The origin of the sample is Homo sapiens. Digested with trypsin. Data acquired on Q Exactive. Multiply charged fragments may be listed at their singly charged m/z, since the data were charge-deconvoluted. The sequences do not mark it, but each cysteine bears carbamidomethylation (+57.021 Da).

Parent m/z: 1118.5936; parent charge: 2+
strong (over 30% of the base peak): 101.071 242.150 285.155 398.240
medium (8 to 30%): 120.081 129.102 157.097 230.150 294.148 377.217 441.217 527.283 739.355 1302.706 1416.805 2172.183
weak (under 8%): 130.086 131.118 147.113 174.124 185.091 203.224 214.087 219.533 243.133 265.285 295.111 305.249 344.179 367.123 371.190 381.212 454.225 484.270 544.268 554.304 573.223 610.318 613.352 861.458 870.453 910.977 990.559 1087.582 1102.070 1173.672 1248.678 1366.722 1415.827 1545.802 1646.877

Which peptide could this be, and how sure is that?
{"[Carbamyl]-LQLETEIEALKEELLFM[Oxidation]K": "90%"}

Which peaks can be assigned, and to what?
* 147.113 = y1
* 294.148 = y2
* 441.217 = y3
* 554.304 = y4
* 1366.722 = y11
* 157.097 = b1
* 285.155 = b2
* 398.240 = b3
* 527.283 = b4
* 870.453 = b7
* 130.086 = y1-NH3
* 230.150 = y2-CH4SO
* 377.217 = y3-CH4SO
* 910.977 = y15-H2O²⁺
* 381.212 = b3-NH3
* 610.318 = b5-H2O
* 739.355 = b6-H2O
* 129.102 = a1
* 242.150 = int(QL)
* 243.133 = int(LE)
* 295.111 = int(FM[Oxidation])
* 344.179 = int(LET)
* 371.190 = int(QLE)
* 101.071 = imm Q
* 120.081 = imm F

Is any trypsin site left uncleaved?
1, located after K11.

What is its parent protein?
Keratin, type I cytoskeletal 18 (KRT18, P05783), residues 197 to 214.